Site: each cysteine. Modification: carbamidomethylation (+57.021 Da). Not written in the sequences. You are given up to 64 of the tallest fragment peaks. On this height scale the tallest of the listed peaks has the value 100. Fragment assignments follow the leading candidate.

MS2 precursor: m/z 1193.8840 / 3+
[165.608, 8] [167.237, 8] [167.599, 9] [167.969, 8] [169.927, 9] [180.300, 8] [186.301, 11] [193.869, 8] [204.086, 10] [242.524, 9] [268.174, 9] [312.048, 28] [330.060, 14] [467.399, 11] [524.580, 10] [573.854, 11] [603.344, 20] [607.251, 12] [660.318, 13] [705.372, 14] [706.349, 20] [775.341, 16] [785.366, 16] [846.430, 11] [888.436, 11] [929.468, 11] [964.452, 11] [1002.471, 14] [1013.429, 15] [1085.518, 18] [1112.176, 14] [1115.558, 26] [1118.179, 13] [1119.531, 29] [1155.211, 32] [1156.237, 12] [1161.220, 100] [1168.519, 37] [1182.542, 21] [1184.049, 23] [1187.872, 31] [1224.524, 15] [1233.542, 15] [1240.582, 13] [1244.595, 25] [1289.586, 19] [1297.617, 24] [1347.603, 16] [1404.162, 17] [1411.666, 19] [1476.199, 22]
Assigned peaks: none made
Plausible peptides: unknown

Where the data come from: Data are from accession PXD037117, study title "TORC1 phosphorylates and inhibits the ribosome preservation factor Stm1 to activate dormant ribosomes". Species listed for the study: Saccharomyces cerevisiae and Homo sapiens. Experimental condition: extract: phosphopeptides (Fe(III)-IMAC enrichment). What were the spectra measured on? Orbitrap Fusion Lumos.